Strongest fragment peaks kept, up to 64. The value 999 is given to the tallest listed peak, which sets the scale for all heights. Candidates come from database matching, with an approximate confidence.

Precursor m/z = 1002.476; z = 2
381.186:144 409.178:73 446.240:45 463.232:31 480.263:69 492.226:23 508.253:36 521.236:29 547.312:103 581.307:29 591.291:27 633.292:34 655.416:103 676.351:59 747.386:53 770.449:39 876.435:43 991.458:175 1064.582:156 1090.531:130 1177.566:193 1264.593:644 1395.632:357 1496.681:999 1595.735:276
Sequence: GFGFVTMSSVDEAETAVEK, 90%
Monoisotopic mass: 2002.9194 Da
Share of listed intensity explained: 82%
Backbone bonds with an ion: 11 of 18
Precursor neutral mass: 2002.937 Da
Order not shown by the fragments: G1-F4, T15-K19
Peak annotations:
y14 1496.681
y12 1264.593
y13 1395.632
y15 1595.735
y11 1177.566
y9 991.458
y10 1090.531
y5 547.312
a5 480.263
y6 676.351
y7 747.386
y8 876.435
b5 508.253
b6-H2O 591.291

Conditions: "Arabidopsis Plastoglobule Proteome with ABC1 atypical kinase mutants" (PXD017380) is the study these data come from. Biological source: Arabidopsis thaliana. Digest: trypsin. Instrument: Q Exactive.